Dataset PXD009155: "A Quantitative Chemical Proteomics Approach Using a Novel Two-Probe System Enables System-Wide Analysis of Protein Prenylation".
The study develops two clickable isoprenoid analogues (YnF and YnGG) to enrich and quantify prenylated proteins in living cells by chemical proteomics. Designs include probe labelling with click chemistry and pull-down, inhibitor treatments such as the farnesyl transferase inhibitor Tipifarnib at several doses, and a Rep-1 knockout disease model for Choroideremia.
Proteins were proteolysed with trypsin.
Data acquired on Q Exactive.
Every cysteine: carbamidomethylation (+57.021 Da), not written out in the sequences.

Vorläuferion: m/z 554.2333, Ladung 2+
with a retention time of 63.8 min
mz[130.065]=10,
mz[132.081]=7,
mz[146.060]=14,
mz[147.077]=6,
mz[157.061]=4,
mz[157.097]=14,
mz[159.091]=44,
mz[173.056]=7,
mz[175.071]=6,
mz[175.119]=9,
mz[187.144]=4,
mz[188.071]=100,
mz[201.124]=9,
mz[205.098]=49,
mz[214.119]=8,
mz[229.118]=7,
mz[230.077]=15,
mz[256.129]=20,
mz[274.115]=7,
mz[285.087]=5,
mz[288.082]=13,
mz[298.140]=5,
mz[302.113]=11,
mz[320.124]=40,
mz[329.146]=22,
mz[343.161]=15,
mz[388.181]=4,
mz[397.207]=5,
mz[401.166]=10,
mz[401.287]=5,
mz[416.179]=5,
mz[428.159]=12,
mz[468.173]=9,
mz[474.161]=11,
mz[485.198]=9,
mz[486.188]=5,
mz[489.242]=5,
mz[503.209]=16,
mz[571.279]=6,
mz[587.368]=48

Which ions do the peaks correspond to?
| m/z | ion |
|---|---|
| 205.098 | y1 |
| 320.124 | y2 |
| 175.071 | b2 |
| 388.181 | b4 |
| 503.209 | b5 |
| 302.113 | y2-H2O |
| 474.161 | y4-H2O |
| 157.061 | b2-H2O |
| 256.129 | b3-H2O |
| 485.198 | b5-H2O |
| 486.188 | b5-NH3 |
| 147.077 | a2 |
| 288.082 | internal GDD |
| 329.146 | internal VND |
| 343.161 | internal NDI |
| 401.166 | internal DIGD |
| 416.179 | internal SVND |
| 159.091 | immonium W |

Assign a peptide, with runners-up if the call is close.
SSVNDIGDDW
Posterior probability: 0.99

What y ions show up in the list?
y1 and y2.

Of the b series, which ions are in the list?
b2, b4 and b5.

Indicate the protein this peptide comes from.
Avidin (AVD, P02701, Gallus gallus), residues 125 to 134.

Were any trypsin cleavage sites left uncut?
It has none.